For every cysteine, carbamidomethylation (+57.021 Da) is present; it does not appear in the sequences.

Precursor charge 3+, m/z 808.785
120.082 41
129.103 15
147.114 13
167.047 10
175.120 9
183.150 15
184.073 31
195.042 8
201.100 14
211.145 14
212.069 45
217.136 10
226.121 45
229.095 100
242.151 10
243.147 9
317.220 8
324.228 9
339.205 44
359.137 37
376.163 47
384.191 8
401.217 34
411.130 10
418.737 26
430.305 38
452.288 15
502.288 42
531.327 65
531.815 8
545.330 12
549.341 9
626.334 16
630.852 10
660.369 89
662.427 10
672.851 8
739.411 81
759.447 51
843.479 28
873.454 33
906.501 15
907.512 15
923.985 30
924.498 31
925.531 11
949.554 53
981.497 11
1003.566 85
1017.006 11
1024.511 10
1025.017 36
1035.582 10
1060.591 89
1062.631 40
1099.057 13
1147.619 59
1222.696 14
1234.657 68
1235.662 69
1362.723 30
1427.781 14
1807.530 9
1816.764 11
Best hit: KNSAPQLPLLQSSGPFVEGSIVR
Match probability: 99%
Close rivals: none in contention
Modifications: none
Formula: C108H178N30O33
Calculated mass: 2423.3173 Da
Taxon: Homo sapiens
Neutral mass: 2423.333 Da
Stretches of unproven order: K1-N2, S3-A4, P5-Q6, G19-V22
Annotated peaks:
120.082 41 immonium F
129.103 15 unknown
147.114 13 unknown
167.047 10 unknown
175.120 9 y1+
183.150 15 internal LP-CO
184.073 31 unknown
195.042 8 unknown
201.100 14 unknown
211.145 14 internal LP
212.069 45 unknown
217.136 10 unknown
226.121 45 b2-NH3+
229.095 100 unknown
242.151 10 internal QL
243.147 9 b2+
317.220 8 unknown
324.228 9 internal LPL
339.205 44 internal PQL
359.137 37 unknown
376.163 47 unknown
384.191 8 b4-NH3+
401.217 34 b4+
411.130 10 unknown
418.737 26 b8++
430.305 38 unknown
452.288 15 internal QLPL
502.288 42 y9++
531.327 65 y5+
531.815 8 b10++
545.330 12 unknown
549.341 9 internal PQLPL
626.334 16 b6+
630.852 10 b12-NH3++
660.369 89 y6+
662.427 10 internal PQLPLL
672.851 8 y13-H2O++
739.411 81 b7+
759.447 51 y7+
843.479 28 y16++
873.454 33 unknown
906.501 15 y8+
907.512 15 y8+ isotope
923.985 30 unknown
924.498 31 unknown
925.531 11 unknown
949.554 53 b9+
981.497 11 unknown
1003.566 85 y9+
1017.006 11 unknown
1024.511 10 unknown
1025.017 36 unknown
1035.582 10 unknown
1060.591 89 y10+
1062.631 40 b10+
1099.057 13 unknown
1147.619 59 y11+
1222.696 14 unknown
1234.657 68 y12+
1235.662 69 y12+ isotope
1362.723 30 y13+
1427.781 14 unknown
1807.530 9 unknown
1816.764 11 unknown

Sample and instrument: Material from Homo sapiens was analysed. enzyme=trypsin. Precursor fragmentation: HCD.